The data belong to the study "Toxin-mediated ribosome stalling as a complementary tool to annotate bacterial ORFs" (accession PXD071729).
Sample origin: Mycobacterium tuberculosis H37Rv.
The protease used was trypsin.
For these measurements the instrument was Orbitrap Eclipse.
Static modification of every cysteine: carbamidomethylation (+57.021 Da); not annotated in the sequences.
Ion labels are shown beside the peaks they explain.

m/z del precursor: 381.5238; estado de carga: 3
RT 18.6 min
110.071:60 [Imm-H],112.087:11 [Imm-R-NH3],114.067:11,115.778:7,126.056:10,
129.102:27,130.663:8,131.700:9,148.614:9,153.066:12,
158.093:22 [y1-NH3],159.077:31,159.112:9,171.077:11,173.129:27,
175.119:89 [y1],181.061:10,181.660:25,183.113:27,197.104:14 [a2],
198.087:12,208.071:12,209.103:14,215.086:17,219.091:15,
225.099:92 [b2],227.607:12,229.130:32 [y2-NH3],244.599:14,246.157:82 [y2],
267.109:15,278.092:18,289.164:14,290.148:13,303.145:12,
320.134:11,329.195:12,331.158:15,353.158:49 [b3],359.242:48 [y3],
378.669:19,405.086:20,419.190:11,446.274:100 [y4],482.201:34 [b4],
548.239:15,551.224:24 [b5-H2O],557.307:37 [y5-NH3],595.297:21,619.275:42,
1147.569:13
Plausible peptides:
- SHQESQSIAR [0.99]
Modifications: none | Formula: C45H75N17O18 | Precursor mass error: +1.7 ppm | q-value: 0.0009 | Residues the ladder does not order: S1-H2, S5-Q6